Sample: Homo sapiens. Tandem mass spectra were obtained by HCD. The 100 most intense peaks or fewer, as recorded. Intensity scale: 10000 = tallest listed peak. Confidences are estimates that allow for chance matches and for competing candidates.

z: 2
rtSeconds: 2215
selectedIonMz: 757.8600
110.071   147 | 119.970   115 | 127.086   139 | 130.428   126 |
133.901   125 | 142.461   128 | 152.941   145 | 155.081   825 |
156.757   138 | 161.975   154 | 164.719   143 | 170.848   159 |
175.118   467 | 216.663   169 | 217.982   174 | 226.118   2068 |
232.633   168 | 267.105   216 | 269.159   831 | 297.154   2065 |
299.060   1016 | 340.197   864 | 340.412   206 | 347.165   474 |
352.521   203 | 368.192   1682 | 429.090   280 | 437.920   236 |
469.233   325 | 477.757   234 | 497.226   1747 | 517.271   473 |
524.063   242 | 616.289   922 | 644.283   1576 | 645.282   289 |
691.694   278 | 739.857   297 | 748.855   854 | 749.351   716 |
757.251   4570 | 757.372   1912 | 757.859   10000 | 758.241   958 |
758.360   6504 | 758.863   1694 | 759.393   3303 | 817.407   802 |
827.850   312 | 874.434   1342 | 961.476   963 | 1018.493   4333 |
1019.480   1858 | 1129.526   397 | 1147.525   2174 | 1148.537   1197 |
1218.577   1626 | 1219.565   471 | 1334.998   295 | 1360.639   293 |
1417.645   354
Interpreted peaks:
  757.859 precursor(2+)
  758.360 precursor(2+) isotope
  1018.493 y12
  1147.525 y13
  226.118 b3
  297.154 b4
  497.226 b6
  758.863 precursor(2+) 2nd isotope
  368.192 b5
  1218.577 y14
  874.434 y10
  1148.537 y13 isotope
  961.476 y11
  340.197 a5
  748.855 precursor-H2O(2+)
  269.159 a4
  155.081 b2
  817.407 y9
  749.351 precursor-H2O(2+) isotope
  347.165 y3
  517.271 y5
  175.118 y1
  1129.526 y13-H2O
  1417.645 y17
  1360.639 y16
  127.086 a2
Suggested sequence: PGAAAEGSGGSGVGIGDR (99%)
Modifications: none | Formula: C60H99N21O25 | Calculated mass: 1513.7121 Da | Explained intensity: 67% | Cleavages seen: 12 of 17 | From protein: Endoplasmic reticulum membrane protein complex subunit 7 (EMC7, Q9NPA0) | Taxon: Homo sapiens | Precursor neutral mass: 1513.705 Da | Order taken from the database: G10-V13, G14-I15, G16-D17